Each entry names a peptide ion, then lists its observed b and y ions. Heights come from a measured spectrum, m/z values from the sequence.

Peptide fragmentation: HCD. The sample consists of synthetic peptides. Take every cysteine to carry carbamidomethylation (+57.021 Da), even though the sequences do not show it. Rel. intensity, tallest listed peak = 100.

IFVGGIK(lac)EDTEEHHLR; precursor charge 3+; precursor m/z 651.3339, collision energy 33
<peaks>
175.119 = 32 y1
261.160 = 99 b2
281.664 = 2 y4^2
288.203 = 27 y2
360.228 = 3 b3
425.262 = 47 y3
461.230 = 3 y7^2
474.271 = 3 b5
518.744 = 7 y8^2
562.321 = 44 y4
583.265 = 13 y9^2
683.323 = 72 y10^2
691.363 = 26 y5
739.865 = 19 y11^2
764.370 = 3 b13^2
768.376 = 29 y12^2
796.887 = 100 y13^2
820.406 = 17 y6
846.421 = 68 y14^2
919.955 = 9 y15^2
921.454 = 42 y7
1036.481 = 60 y8
1165.523 = 92 y9
1365.639 = 52 y10
1592.766 = 4 y13
</peaks>

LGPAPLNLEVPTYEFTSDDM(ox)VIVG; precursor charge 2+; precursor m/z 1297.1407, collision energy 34
<peaks>
171.113 = 6 b2
175.108 = 8 y2
268.166 = 23 b3
339.203 = 28 b4
436.255 = 20 b5
549.340 = 17 b6
663.382 = 22 b7
776.466 = 16 b8
905.509 = 34 b9
1004.578 = 100 b10
1101.630 = 4 b11
1202.678 = 9 b12
1365.741 = 13 b13
1494.784 = 13 b14
</peaks>

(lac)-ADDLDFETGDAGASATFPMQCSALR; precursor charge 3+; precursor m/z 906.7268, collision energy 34
<peaks>
175.119 = 100 y1
259.092 = 10 b2
288.203 = 31 y2
359.240 = 14 y3
446.272 = 18 y4
749.299 = 12 b6
</peaks>

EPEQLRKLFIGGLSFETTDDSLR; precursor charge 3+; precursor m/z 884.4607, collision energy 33
<peaks>
175.119 = 29 y1
375.235 = 8 y3
490.262 = 13 y4
627.864 = 10 b10^2
706.337 = 17 y6
807.384 = 25 y7
936.427 = 36 y8
1083.495 = 39 y9
1170.527 = 94 y10
1283.611 = 19 y11
1340.633 = 28 y12
1397.654 = 100 y13
1510.738 = 33 y14
</peaks>